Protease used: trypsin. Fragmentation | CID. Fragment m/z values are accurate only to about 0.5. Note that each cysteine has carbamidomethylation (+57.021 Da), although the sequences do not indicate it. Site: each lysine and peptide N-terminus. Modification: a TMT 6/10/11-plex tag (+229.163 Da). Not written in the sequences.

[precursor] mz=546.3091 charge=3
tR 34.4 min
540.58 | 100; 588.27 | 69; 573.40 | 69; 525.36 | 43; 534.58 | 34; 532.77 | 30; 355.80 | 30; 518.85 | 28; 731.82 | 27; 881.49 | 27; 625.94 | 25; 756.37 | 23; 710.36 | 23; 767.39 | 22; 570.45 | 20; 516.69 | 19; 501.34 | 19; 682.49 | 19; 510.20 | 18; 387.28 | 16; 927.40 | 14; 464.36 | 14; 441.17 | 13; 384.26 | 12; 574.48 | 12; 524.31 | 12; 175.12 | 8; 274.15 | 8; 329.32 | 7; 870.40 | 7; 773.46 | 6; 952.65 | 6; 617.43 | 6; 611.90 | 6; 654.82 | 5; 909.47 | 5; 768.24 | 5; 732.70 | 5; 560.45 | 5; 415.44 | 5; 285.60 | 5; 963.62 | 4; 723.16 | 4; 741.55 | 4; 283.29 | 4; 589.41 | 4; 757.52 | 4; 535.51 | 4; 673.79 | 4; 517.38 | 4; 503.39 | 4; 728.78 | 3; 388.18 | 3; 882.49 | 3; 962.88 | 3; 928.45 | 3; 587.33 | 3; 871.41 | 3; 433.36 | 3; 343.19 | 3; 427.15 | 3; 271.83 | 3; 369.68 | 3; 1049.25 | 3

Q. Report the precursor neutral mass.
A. (m/z − 1.00728) × 3 = 1635.905 Da.

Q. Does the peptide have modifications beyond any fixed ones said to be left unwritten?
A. Nope.

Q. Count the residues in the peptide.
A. Number of residues: 13.

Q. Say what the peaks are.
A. precursor-H2O 3+ = 540.58, b4 = 588.27, y4 = 573.40, y9 2+ = 525.36, b9 2+ = 532.77, y5 2+ = 355.80, b12 2+ = 731.82, y7 = 881.49, b10 2+ = 625.94, b6 = 756.37, y5 = 710.36, y6 = 767.39, b3 = 501.34, b11 2+ = 682.49, y3 = 387.28, b8 = 927.40, b8 2+ = 464.36, y7 2+ = 441.17, y6 2+ = 384.26, y4 iso1 = 574.48, y1 = 175.12, y2 = 274.15, b1 = 329.32, b7 = 870.40, y12 2+ = 654.82, b8-H2O = 909.47, y6 iso1 = 768.24, b4 iso1 = 589.41, b6 iso1 = 757.52, y3 iso1 = 388.18, y7 iso1 = 882.49, b8 iso1 = 928.45, b7 iso1 = 871.41, b6-H2O 2+ = 369.68

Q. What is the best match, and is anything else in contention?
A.
1) VTASPANGHWLVR, almost certain

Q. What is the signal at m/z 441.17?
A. m/z 441.17: y7 2+, the last 7 residues (NGHWLVR), charge 2+.